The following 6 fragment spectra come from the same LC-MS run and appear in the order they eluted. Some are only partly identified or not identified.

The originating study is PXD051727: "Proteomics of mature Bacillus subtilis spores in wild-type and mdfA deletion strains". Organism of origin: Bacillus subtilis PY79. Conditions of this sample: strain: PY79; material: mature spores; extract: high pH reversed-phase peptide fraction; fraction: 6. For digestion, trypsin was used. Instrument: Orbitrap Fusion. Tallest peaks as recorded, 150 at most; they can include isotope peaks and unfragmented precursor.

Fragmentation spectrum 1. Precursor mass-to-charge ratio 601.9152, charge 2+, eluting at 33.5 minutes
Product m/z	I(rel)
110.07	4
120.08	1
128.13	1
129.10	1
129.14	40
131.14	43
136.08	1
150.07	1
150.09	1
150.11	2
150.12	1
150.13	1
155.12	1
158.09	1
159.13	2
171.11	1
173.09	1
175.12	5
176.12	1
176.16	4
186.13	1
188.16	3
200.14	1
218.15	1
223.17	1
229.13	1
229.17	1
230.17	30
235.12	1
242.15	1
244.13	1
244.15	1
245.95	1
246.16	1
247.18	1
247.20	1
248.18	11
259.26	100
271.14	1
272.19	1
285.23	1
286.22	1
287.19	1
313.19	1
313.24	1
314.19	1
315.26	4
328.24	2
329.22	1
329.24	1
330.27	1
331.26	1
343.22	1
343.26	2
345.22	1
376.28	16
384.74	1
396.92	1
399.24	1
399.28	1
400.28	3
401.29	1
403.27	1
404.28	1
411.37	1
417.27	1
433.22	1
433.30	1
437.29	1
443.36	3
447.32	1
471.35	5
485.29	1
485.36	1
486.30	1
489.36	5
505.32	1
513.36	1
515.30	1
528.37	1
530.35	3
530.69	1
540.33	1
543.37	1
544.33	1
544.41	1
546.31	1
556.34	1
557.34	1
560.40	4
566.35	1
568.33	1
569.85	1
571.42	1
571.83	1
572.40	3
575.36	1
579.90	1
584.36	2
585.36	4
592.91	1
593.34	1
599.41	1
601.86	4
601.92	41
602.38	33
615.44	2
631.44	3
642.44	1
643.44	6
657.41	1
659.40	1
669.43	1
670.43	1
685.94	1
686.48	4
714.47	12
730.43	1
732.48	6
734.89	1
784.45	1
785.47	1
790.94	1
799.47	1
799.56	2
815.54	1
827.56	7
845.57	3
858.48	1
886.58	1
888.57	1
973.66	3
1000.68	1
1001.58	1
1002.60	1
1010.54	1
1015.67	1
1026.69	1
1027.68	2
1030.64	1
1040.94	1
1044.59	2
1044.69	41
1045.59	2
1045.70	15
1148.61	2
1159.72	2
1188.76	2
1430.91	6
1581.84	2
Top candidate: K[+229.1629]LTAAIK[+229.1629]
Certainty: moderate, 80%
Other contenders: [+229.1629]-KLTAAIK[+229.1629] (very weak, 10%)
Localization is not certain.
Labelled peaks for the leading candidate:
tag reporter	128.13
tag reporter	129.14
tag reporter	131.14
intact tag	230.17
int. TAA	244.13
a1	330.27
y1	376.28
a2	443.36
b2	471.35
y2	489.36
y3-NH3	543.37
a3	544.41
y3	560.40
b3	572.40
precursor-H2O^2+	592.91
precursor^2+	601.92
a4	615.44
y4	631.44
b4	643.44
a5	686.48
b5	714.47
y5	732.48
a6	799.56
b6	827.56
y6	845.57

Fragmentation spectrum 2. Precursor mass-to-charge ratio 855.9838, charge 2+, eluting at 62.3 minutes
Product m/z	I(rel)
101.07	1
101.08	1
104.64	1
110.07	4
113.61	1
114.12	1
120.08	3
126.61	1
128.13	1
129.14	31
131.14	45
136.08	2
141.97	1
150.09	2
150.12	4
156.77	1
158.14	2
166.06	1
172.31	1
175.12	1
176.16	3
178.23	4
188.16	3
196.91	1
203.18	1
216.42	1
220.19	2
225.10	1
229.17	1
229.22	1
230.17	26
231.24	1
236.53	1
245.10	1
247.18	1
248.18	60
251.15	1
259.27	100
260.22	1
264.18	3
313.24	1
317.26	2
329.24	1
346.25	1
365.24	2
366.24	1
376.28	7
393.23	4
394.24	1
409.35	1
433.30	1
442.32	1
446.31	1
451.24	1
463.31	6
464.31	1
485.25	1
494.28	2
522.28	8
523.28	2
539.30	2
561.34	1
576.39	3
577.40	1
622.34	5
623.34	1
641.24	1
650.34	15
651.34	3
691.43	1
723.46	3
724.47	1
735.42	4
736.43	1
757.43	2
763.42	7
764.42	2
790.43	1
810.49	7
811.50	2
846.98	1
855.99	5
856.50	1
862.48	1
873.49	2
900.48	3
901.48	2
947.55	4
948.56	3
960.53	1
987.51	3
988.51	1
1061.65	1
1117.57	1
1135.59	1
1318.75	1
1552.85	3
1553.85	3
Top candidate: [+229.1629]-YEQIHSFLSK[+229.1629] picked at isotope +1
Certainty: very strong, 99%
Other contenders: n/a
Labelled peaks:
Imm-Q	101.07
Imm-H	110.07
Imm-F	120.08
tag reporter	128.13
tag reporter	129.14
tag reporter	131.14
Imm-Y	136.08
intact tag	230.17
a1	365.24
a1 13C	366.24
y1	376.28
b1	393.23
b1 13C	394.24
y2	463.31
y2 13C	464.31
b6-H2O^2+	485.25
a2	494.28
b2	522.28
b2 13C	523.28
y3	576.39
y3 13C	577.40
a3	622.34
a3 13C	623.34
b3	650.34
b3 13C	651.34
y4	723.46
y4 13C	724.47
a4	735.42
a4 13C	736.43
b4	763.42
b4 13C	764.42
y5	810.49
y5 13C	811.50
b5	900.48
b5 13C	901.48
y6	947.55
y6 13C	948.56
b6	987.51
b6 13C	988.51

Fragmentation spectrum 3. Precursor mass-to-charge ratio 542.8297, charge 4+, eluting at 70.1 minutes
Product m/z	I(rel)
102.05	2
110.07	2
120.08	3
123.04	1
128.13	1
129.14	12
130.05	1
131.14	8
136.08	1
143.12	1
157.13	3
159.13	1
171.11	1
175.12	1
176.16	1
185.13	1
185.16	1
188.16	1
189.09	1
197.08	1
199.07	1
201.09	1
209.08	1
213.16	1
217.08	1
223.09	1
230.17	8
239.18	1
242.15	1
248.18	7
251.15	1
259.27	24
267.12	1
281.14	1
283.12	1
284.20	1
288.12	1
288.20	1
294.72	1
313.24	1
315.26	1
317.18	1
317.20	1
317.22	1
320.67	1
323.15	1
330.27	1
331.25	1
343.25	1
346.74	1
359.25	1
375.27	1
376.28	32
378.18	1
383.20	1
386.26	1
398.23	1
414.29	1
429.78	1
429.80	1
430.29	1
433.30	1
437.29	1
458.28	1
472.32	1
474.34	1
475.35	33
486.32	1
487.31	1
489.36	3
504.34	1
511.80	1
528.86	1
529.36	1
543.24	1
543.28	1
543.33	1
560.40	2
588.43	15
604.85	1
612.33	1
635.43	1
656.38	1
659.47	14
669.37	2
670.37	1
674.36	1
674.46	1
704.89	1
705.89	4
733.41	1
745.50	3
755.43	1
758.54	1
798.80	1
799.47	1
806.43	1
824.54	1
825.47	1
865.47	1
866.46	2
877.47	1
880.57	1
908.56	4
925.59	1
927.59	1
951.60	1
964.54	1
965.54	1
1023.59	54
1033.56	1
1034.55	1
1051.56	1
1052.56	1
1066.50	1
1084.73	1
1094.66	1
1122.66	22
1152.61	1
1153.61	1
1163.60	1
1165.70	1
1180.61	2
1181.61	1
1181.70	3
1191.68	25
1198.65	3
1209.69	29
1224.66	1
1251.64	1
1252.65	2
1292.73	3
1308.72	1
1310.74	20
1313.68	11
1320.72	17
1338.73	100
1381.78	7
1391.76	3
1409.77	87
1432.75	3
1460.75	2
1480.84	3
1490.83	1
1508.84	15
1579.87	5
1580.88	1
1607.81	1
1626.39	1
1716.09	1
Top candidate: [+229.1629]-SK[+229.1629]AYDVSEAVALVK[+229.1629] picked at isotope +1
Certainty: very strong, 99%
Other contenders: n/a
Labelled peaks:
Imm-E	102.05
tag reporter	128.13
tag reporter	129.14
tag reporter	131.14
Imm-Y	136.08
int. AV-CO	143.12
int. AL-CO	157.13
int. AV	171.11
int. AL	185.13
int. LV-CO	185.16
int. SE-CO	189.09
int. SE-H2O	199.07
int. EA	201.09
int. LV	213.16
int. SE	217.08
intact tag	230.17
int. AVA	242.15
int. VAL	284.20
int. SEA	288.12
y3^2+	294.72
b1	317.20
y1-NH3	359.25
y1	376.28
y2	475.35
y3	588.43
y4	659.47
b2	674.46
b3	745.50
y5	758.54
a4	880.57
b4	908.56
b5	1023.59
a6	1094.66
b6	1122.66
a7	1181.70
b7-H2O	1191.68
b7	1209.69
a8	1310.74
b8-H2O	1320.72
b8	1338.73
a9	1381.78
b9-H2O	1391.76
b9	1409.77
a10	1480.84
b10-H2O	1490.83
b10	1508.84
b11	1579.87
b11 13C	1580.88

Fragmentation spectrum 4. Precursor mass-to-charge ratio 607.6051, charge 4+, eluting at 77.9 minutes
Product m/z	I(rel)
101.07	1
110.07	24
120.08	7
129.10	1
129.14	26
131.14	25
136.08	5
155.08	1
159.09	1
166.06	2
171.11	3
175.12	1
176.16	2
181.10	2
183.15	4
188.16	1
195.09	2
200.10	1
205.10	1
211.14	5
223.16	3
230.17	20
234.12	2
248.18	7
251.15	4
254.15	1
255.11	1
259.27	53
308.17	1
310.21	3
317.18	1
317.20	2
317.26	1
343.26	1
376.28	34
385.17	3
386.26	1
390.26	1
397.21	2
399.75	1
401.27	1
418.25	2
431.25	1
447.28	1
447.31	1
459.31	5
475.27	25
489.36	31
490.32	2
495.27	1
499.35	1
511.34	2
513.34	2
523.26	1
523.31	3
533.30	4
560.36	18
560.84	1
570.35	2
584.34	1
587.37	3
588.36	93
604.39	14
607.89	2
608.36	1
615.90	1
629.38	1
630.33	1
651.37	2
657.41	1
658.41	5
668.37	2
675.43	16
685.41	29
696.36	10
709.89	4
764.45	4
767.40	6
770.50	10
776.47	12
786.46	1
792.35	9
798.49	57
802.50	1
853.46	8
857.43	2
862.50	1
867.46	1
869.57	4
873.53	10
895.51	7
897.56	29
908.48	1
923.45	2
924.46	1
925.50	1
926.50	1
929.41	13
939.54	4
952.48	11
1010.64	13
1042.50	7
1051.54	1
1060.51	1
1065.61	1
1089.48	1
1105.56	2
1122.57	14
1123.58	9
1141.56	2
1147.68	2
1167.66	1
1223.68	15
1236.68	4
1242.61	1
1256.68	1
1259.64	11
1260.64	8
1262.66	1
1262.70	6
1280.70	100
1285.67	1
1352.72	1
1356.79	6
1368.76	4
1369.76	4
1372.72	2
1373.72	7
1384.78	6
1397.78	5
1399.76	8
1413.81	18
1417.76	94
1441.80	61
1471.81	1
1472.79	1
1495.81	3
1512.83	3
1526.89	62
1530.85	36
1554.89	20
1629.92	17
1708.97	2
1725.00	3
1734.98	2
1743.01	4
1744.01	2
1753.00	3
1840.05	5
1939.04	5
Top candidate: no confident match

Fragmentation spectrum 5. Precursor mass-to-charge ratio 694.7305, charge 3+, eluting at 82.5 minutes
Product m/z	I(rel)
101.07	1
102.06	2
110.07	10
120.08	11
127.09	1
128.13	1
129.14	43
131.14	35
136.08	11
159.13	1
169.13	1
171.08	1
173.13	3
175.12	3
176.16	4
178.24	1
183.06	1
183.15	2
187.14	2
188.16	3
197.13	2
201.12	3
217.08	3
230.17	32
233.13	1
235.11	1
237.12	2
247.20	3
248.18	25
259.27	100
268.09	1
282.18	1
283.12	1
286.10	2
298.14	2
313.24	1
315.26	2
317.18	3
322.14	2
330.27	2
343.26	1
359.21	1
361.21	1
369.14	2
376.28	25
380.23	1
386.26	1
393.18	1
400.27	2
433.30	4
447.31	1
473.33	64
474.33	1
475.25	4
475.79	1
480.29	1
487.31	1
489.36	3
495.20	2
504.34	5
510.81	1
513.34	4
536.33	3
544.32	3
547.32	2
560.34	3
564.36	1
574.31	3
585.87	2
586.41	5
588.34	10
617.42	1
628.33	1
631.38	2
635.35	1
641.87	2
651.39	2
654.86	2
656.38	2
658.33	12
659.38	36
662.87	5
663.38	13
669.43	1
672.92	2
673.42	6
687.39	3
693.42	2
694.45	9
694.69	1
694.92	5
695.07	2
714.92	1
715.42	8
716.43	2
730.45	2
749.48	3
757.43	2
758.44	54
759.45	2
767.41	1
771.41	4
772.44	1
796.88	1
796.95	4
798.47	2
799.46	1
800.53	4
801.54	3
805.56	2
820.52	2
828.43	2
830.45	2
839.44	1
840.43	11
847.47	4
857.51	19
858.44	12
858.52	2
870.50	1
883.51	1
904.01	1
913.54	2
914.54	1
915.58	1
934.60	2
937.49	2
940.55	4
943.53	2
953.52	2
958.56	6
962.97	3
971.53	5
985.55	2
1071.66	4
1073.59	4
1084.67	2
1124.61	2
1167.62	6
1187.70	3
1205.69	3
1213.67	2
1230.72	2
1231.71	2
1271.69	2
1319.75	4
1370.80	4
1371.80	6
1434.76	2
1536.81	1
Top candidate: [+229.1629]-MNIAVVTDSTAYIPK[+229.1629] picked at isotope +1
Certainty: very strong, 99%
Other contenders: n/a
Labelled peaks:
tag reporter	128.13
tag reporter	129.14
tag reporter	131.14
Imm-Y	136.08
intact tag	230.17
b1	361.21
y1	376.28
y2	473.33
y2 13C	474.33
b2	475.25
a3	560.34
y3	586.41
b3	588.34
a4	631.38
b4	659.38
a5	730.45
y4	749.48
b5	758.44
b5 13C	759.45
y5	820.52
b6	857.51
b6 13C	858.52
b7-H2O	940.55
b7	958.56
b8	1073.59

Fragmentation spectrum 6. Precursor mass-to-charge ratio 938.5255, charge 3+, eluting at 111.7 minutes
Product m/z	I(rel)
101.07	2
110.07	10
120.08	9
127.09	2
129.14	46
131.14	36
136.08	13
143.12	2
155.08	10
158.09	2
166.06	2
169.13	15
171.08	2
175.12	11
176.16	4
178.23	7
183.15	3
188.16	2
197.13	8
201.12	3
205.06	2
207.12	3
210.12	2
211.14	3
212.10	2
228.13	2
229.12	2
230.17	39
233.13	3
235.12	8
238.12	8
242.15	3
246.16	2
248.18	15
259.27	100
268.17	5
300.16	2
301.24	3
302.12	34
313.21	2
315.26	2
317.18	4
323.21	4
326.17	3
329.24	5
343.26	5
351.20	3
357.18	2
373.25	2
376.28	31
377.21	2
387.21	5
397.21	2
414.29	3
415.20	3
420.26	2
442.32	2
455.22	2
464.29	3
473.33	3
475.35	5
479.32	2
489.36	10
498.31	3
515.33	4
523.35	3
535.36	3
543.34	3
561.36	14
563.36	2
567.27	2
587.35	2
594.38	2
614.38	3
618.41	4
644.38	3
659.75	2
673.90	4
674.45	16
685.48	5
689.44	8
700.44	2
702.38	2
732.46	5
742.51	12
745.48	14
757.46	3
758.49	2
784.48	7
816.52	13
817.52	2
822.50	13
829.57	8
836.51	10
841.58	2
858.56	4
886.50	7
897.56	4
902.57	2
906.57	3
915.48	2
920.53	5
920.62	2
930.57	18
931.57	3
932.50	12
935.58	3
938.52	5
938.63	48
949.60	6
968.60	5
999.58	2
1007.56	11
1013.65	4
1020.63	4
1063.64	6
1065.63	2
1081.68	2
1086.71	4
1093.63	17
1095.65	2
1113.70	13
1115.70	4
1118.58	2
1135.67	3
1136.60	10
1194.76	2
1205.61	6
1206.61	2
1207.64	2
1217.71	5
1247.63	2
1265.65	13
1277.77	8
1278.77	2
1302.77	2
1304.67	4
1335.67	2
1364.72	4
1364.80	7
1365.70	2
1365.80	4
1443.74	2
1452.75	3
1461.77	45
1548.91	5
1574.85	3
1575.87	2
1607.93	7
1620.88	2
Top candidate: [+229.1629]-LAFIAANYPVAESTN[+0.9840]ALFAELK[+229.1629] picked at isotope +1
Certainty: strong, 85%
Other contenders: [+229.1629]-LAFIAANYPVAESTNALFAELK[+229.1629] picked at isotope +2 (very weak, 5%)
A deamidated peptide is hard to tell from a heavier isotope of the unmodified one.
Labelled peaks for the leading candidate:
Imm-F	120.08
tag reporter	129.14
tag reporter	131.14
Imm-Y	136.08
intact tag	230.17
int. PVA	268.17
int. VAE	300.16
a1	315.26
b1	343.26
y1	376.28
int. PVAE	397.21
b2	414.29
y2	489.36
b3	561.36
y3	618.41
b4	674.45
y4	689.44
b5	745.48
b6	816.52
b6 13C	817.52
y5	836.51
a7	902.57
b7	930.57
b7 13C	931.57
y6	949.60
y7	1020.63
b8	1093.63
y8	1135.67